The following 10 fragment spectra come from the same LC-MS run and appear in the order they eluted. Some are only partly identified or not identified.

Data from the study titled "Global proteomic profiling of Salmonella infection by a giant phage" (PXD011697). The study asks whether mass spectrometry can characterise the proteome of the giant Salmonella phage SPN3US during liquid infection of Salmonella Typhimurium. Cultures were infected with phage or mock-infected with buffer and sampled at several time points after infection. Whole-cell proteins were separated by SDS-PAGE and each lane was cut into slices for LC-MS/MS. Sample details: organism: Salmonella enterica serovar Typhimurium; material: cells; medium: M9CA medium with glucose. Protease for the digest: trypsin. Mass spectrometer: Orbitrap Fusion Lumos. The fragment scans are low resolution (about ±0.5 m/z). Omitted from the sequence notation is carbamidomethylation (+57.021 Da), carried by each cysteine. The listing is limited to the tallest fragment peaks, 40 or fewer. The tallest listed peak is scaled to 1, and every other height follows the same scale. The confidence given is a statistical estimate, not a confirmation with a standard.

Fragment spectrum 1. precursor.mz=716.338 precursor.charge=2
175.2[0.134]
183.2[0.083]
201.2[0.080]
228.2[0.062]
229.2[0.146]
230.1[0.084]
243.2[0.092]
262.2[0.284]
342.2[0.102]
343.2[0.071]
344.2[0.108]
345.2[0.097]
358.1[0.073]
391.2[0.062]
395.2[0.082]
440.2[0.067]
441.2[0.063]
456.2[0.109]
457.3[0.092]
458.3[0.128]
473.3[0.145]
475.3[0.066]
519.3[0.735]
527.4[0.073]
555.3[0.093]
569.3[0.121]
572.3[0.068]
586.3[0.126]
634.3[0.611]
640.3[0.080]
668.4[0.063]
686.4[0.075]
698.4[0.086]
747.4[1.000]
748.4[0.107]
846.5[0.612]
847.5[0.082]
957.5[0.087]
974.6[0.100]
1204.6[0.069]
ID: IN(deam)DNQVIDGAESR 0.90; else INDN(deam)QVIDGAESR 0.05
Chemical formula: C57H94N18O25
Calculated mass: 1430.6638 Da
Interpreted peaks, assuming the first: 747.4 [y7]; 519.3 [y5]; 846.5 [y8]; 634.3 [y6]; 262.2 [y2]; 229.2 [b2]; 175.2 [y1]; 458.3 [b4]; 586.3 [b5]; 569.3 [b5-NH3]; 344.2 [b3]; 748.4 [y7 M+1]; 974.6 [y9]; 957.5 [y9-NH3]; 847.5 [y8 M+1]; 201.2 [a2]; 440.2 [b4-H2O]; 668.4 [b6-NH3]; 391.2 [y3]

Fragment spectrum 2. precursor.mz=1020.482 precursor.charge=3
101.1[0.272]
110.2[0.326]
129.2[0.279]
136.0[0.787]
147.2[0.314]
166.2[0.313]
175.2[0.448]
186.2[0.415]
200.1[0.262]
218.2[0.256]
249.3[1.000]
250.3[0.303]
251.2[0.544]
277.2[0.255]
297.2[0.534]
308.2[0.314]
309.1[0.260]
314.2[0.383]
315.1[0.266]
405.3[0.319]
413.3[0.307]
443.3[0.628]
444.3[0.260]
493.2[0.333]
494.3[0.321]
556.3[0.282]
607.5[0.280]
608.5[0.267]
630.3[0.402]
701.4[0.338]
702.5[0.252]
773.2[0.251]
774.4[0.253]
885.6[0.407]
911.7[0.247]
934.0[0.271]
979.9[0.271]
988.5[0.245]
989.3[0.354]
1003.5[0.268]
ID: YIQGQVTADVSQM(ox)TEQQHLLAAHCDAK selected as M+1 0.85
Chemical formula: C128H204N38O45S2
Calculated mass: 3057.4284 Da
Interpreted peaks: 249.3 [a2]; 136.0 [Imm-Y]; 443.3 [y8++]; 630.3 [y5]; 701.4 [y6]; 493.2 [y4]; 110.2 [Imm-H]; 405.3 [b3]; 147.2 [y1]; 129.2 [y1-H2O]; 200.1 [y2-H2O]; 218.2 [y2]; 277.2 [b2]

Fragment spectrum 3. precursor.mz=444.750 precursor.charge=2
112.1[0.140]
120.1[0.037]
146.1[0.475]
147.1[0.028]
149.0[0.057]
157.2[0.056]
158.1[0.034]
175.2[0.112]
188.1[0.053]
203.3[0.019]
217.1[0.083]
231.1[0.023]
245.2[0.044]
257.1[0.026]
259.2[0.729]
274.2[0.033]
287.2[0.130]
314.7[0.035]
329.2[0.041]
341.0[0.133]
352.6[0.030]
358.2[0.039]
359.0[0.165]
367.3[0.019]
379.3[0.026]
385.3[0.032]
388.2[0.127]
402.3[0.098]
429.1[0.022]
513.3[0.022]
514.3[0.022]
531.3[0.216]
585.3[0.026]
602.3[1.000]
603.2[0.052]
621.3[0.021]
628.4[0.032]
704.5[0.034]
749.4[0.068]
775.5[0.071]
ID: (+26)-LFAEQVR 0.75
Interpreted peaks: 602.3 [y5]; 259.2 [a2]; 531.3 [y4]; 112.1 [a1]; 287.2 [b2]; 175.2 [y1]; 402.3 [y3]; 749.4 [y6]; 157.2 [y1-H2O]; 603.2 [y5 M+1]; 358.2 [b3]; 120.1 [Imm-F]; 274.2 [y2]; 385.3 [y3-NH3]; 585.3 [y5-NH3]; 513.3 [y4-H2O]

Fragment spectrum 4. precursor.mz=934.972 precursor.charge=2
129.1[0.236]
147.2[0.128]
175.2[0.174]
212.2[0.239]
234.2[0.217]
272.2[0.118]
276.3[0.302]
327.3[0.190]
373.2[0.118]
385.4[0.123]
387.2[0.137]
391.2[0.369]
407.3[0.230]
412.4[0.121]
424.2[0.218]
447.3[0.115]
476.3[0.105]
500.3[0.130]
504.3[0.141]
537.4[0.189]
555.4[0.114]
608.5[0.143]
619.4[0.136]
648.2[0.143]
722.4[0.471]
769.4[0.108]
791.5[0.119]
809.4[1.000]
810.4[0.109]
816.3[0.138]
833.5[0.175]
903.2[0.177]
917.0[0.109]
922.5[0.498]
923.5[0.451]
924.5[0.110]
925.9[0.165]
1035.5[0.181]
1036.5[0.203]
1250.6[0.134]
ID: M(ox)KDIDTLISNNALW(kyn)SK 0.90
Chemical formula: C80H133N21O28S
Calculated mass: 1867.9350 Da
Interpreted peaks: 722.4 [y6]; 923.5 [y8]; 391.2 [b3]; 276.3 [b2]; 129.1 [y1-H2O]; 407.3 [y3-NH3]; 424.2 [y3]; 234.2 [y2]; 1036.5 [y9]; 537.4 [y4]; 833.5 [b7]; 925.9 [precursor-H2O++]; 608.5 [y5]; 504.3 [b4]; 619.4 [b5]; 1250.6 [y11]; 147.2 [y1]; 373.2 [b3-H2O]; 924.5 [y8 M+1]; 476.3 [a4]

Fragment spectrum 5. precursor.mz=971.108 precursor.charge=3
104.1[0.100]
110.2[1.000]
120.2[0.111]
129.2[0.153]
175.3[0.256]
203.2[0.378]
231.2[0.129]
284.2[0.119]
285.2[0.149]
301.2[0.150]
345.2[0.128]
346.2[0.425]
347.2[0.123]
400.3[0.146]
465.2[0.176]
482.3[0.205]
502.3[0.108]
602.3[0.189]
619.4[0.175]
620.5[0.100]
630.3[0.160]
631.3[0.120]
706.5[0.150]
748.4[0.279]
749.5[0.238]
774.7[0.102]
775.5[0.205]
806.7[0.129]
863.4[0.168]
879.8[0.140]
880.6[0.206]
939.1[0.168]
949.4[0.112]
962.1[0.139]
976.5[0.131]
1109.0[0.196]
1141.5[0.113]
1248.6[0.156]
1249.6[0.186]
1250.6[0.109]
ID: MVDFHGWM(ox)MPLHYGSQLDEHHAVR selected as M+2 0.65; else MVDFHGWMM(ox)PLHYGSQIDEHHAVR selected as M+2 0.15; else MVDFHGWM(ox)MPLHYGSQIDEHHAVR selected as M+2 0.15
Interpreted peaks, assuming the first: 110.2 [Imm-H]; 346.2 [b3]; 203.2 [a2]; 748.4 [y6]; 175.3 [y1]; 482.3 [y4]; 602.3 [a5 or y5-NH3]; 619.4 [y5]; 863.4 [y7]; 630.3 [b5]; 1248.6 [y11]; 706.5 [y12++]; 879.8 [b22+++ or y15++]; 976.5 [y8]; 806.7 [y20+++]; 231.2 [b2]; 345.2 [y3]; 120.2 [Imm-F]; 104.1 [Imm-M]

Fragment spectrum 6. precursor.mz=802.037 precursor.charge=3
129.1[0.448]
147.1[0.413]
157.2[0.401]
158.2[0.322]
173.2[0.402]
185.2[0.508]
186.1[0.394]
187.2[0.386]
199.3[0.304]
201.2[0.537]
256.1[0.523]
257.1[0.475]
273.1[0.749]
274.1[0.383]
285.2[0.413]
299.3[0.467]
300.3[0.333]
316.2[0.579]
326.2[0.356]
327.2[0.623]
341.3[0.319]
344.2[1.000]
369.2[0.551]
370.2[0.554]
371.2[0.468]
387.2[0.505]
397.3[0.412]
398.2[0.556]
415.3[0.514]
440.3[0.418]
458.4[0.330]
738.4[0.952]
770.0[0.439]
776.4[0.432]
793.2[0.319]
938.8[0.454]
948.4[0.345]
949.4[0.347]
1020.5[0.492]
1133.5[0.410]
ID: ASNAAIDGTIENILEDHM(ox)ESEK selected as M+1 0.40; else ASNAAIDGTIENIIEDHM(ox)ESEK selected as M+1 0.40; else ASNAAIDGTIENLLEDHM(ox)ESEK selected as M+1 0.10
Interpreted peaks, assuming the first: 344.2 [b4]; 273.1 [b3]; 415.3 [b5]; 1020.5 [y8]; 938.8 [y16++]; 129.1 [y1-H2O]; 776.4 [y6]; 147.1 [y1]; 1133.5 [y9]; 326.2 [b4-H2O]

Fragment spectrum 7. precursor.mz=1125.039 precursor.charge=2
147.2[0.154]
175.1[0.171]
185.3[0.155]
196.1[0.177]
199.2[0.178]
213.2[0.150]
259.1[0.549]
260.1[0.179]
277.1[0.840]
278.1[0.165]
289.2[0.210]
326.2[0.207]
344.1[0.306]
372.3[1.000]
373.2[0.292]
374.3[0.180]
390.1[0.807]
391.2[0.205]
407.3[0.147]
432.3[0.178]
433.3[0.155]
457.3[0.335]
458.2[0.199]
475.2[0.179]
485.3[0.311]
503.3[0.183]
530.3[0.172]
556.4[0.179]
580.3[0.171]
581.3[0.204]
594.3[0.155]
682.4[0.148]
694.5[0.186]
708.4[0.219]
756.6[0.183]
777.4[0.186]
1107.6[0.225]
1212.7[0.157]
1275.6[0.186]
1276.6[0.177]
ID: EM(ox)LIADGIDPN(deam)ELLNSMSAAK 0.80
Interpreted peaks: 372.3 [b3-H2O]; 277.1 [b2]; 390.1 [b3]; 259.1 [b2-H2O]; 485.3 [b4-H2O]; 373.2 [b3-H2O M+1]; 708.4 [y7]; 289.2 [y3]; 391.2 [b3 M+1]; 1275.6 [y12]; 503.3 [b4]; 556.4 [b5-H2O]; 475.2 [a4]; 1276.6 [y12 M+1]; 594.3 [y6]; 147.2 [y1]

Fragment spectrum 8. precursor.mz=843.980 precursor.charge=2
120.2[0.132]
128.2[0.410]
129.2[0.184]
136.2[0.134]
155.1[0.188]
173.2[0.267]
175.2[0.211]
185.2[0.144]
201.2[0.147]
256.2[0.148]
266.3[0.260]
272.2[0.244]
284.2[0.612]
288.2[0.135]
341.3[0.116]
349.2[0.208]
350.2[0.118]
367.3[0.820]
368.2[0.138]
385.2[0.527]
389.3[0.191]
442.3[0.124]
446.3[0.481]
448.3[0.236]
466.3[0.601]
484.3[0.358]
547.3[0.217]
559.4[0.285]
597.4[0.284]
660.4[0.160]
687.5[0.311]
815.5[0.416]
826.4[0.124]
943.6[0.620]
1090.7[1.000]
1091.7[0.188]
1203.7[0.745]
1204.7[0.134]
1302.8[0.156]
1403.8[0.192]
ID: (ac)-LQTVLFQQQLGTLR 0.90
Chemical formula: C76H127N21O22
Calculated mass: 1685.9465 Da
Interpreted peaks: 1090.7 [y9]; 367.3 [b3-H2O]; 1203.7 [y10]; 943.6 [y8]; 284.2 [b2]; 466.3 [b4-H2O]; 385.2 [b3]; 446.3 [y4]; 815.5 [y7]; 128.2 [a1]; 484.3 [b4]; 687.5 [y6]; 559.4 [y5]; 597.4 [b5]; 266.3 [b2-H2O]; 175.2 [y1]; 1403.8 [y12]; 389.3 [y3]; 1091.7 [y9 M+1]; 1302.8 [y11]; 256.2 [a2]; 288.2 [y2]; 1204.7 [y10 M+1]; 120.2 [Imm-F]

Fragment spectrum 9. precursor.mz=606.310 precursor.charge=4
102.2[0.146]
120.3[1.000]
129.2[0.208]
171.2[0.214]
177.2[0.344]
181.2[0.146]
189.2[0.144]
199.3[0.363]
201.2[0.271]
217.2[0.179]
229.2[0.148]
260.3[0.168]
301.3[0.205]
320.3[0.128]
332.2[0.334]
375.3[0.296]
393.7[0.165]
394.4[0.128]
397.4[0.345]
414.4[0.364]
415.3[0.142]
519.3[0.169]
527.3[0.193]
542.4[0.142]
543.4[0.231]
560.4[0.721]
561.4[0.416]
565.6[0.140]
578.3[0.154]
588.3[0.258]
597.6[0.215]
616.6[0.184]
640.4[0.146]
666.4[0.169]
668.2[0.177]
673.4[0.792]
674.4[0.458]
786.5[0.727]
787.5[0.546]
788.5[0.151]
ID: ESGFDGKLEDLTDDILIYHLK selected as M+1 0.90
Chemical formula: C109H169N25O37
Calculated mass: 2420.2111 Da
Interpreted peaks: 120.3 [Imm-F]; 673.4 [y5]; 786.5 [y6]; 560.4 [y4]; 674.4 [y5 M+1]; 199.3 [y3++]; 397.4 [y3]; 543.4 [y4-NH3]; 217.2 [b2]; 260.3 [y2]; 393.7 [y6++]; 189.2 [a2]; 542.4 [y4-H2O]; 565.6 [y9++]

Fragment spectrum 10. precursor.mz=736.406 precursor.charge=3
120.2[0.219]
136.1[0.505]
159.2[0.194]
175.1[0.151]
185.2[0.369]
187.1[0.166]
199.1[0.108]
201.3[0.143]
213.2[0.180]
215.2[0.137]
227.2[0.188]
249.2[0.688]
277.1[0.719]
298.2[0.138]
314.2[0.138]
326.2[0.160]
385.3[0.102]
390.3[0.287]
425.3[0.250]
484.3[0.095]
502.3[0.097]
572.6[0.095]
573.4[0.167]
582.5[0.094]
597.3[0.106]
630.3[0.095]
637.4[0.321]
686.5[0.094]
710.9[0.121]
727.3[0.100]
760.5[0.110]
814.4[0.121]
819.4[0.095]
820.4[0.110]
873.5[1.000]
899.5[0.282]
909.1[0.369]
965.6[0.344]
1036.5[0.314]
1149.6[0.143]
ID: YLLAPEVSALLHYVPDLHR selected as M+1 0.99
Chemical formula: C104H160N26O27
Calculated mass: 2205.1946 Da
Interpreted peaks: 873.5 [b8 or y15++]; 277.1 [b2]; 249.2 [a2]; 136.1 [Imm-Y]; 909.1 [y16++]; 965.6 [y17++]; 637.4 [y5]; 1036.5 [y8]; 390.3 [b3]; 899.5 [y7]; 425.3 [y3]; 213.2 [y3++]; 175.1 [y1]; 1149.6 [y9]; 710.9 [y12++]; 760.5 [y13++]